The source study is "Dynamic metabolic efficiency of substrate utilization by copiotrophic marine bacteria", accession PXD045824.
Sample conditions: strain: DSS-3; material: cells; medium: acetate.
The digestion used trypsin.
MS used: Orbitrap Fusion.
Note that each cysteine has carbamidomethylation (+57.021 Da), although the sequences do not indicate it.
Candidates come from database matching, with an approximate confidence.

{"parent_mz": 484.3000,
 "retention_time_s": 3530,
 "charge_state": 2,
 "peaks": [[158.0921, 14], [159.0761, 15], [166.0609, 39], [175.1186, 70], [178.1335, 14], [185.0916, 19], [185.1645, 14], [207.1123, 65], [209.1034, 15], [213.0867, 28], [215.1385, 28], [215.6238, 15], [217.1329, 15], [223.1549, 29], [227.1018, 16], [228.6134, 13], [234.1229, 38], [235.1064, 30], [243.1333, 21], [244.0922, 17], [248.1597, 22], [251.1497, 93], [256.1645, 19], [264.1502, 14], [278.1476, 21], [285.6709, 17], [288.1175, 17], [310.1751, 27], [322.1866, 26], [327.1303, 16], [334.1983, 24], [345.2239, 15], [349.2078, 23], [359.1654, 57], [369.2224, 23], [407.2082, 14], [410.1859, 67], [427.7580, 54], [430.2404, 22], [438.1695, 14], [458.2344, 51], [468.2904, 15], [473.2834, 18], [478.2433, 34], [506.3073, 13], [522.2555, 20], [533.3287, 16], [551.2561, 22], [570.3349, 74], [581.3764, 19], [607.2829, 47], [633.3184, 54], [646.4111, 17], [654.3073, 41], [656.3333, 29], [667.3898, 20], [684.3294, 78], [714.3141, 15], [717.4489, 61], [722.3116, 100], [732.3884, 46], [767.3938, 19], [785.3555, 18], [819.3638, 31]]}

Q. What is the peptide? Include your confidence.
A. LHALALTTK - 0.99

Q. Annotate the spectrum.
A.
* 251.1497 = b2
* 717.4489 = y7
* 427.7580 = y8++
* 223.1549 = a2
* 322.1866 = b3
* 349.2078 = y3
* 248.1597 = y2
* 646.4111 = y6
* 533.3287 = y5
* 506.3073 = b5
Likely also present: NADHLYAPPQAVR (3+), giving y1 175.1186, y3 345.2239, b4 438.1695, y4 473.2834, b5 551.2561, y5 570.3349, y6 667.3898, b6 714.3141, b7 785.3555